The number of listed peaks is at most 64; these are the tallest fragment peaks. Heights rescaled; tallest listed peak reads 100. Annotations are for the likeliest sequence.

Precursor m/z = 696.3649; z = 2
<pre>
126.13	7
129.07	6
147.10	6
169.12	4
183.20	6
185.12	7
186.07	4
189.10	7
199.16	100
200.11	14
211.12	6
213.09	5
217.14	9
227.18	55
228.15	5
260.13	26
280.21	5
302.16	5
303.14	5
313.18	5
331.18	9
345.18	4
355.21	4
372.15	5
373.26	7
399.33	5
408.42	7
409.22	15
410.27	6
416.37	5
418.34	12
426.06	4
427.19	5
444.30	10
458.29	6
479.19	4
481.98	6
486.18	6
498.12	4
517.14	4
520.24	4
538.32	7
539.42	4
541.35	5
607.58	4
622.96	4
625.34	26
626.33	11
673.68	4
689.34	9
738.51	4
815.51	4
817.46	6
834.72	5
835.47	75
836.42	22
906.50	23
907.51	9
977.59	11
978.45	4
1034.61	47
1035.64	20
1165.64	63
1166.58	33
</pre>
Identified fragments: 147.10 (y1 +K), 409.22 (y3 +FD), 538.32 (y4 +E), 625.34 (y5 +S), 738.51 (y6 +I), 835.47 (y7 +P), 418.34 (y7(2+)), 906.50 (y8 +A), 977.59 (y9 +A), 1034.61 (y10 +G), 1165.64 (y11 +M), 227.18 (b2 +II), 486.18 (b5 +MGA), 129.07 (y1-18), 520.24 (y4-18), 817.46 (y7-18), 199.16 (a2), 458.29 (a5), 410.27 (y3 M+1), 626.33 (y5 M+1), 836.42 (y7 M+1), 907.51 (y8 M+1), 978.45 (y9 M+1), 1035.64 (y10 M+1), 1166.58 (y11 M+1)
Proposed peptides:
1) IIMGAAPISEFDK	99%
Elemental formula: C63H102N14O19S; Precursor mass error: -1.0 ppm; Cleavages seen: 10 of 12; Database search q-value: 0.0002; Organism: Ruminiclostridium cellulolyticum; Residues the ladder does not order: F11-D12

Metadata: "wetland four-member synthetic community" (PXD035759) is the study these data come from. Sample conditions: organism: Ruminiclostridium cellulolyticum + Desulfovibrio vulgaris + Methanospirillum hungatei + Methanosaeta concilii; strain: H10 + Hildenborough + JF-1 + GP6; material: cells (quad-culture cell pellet); medium: modified VM medium with 10 g/L cellulose. The proteins were cleaved with trypsin. Acquired on LTQ Orbitrap Elite with HCD. Fragments were measured at unit resolution, so match them within 0.5 m/z.